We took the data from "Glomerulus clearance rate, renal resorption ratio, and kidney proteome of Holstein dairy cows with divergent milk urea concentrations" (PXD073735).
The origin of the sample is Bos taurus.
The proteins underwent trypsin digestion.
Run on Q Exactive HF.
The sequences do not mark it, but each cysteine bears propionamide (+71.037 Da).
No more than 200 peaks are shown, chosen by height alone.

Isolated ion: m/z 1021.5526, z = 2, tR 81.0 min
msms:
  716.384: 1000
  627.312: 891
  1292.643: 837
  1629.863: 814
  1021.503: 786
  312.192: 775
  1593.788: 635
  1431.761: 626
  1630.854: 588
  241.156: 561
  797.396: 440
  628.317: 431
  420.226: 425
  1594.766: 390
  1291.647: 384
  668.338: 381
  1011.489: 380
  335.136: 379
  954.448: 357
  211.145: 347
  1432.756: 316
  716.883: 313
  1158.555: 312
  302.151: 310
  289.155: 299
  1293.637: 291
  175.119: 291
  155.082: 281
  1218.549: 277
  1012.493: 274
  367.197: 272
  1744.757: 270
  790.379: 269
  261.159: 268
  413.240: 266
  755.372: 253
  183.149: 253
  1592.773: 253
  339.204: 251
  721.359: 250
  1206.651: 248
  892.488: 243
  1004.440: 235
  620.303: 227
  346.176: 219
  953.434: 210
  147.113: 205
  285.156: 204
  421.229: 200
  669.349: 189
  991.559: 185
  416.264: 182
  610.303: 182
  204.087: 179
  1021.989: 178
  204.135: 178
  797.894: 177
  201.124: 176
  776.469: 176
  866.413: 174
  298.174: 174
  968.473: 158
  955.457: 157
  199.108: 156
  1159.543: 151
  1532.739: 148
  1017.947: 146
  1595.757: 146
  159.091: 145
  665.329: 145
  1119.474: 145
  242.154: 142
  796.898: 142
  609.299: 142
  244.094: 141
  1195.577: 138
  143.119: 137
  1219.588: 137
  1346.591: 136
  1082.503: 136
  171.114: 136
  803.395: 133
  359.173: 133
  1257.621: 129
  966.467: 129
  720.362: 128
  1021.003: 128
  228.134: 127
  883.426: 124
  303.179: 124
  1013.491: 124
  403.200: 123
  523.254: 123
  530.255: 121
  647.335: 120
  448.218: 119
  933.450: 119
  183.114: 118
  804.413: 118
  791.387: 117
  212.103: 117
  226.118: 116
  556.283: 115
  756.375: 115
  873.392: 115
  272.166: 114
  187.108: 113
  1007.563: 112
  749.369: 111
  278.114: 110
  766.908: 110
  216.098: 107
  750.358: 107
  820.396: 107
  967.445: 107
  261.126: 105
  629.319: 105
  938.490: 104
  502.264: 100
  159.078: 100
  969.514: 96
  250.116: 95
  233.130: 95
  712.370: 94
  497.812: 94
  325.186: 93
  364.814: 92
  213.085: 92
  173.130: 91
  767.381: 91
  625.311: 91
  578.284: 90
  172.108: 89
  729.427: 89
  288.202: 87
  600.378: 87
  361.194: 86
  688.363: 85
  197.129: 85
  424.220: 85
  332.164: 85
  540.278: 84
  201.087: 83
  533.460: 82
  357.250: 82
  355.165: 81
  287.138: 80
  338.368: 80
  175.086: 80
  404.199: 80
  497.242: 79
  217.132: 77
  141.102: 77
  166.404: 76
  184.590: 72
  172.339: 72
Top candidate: (+27.99)-LVATPTPGASQVYEALLQR (probable, 85%)
Formula: C91H148N24O29; Cleavages seen: 13 of 18; Taxon: Bos taurus
Peak assignments:
mz,ion
175.119,y(1)
216.098,int GAS
226.118,int PGA
241.156,b(2)
287.138,int ASQ
303.179,y(2)
312.192,b(3)
413.240,b(4)
416.264,y(3)
424.220,int PTPGA
540.278,int PGASQV
600.378,y(5)
716.384,y(13)²⁺
716.883,y(13)²⁺ iso1
729.427,y(6)
766.908,y(14)²⁺
892.488,y(7)
991.559,y(8)
1206.651,y(10)
1431.761,y(13)
1432.756,y(13) iso1
1629.863,y(15)
1630.854,y(15) iso1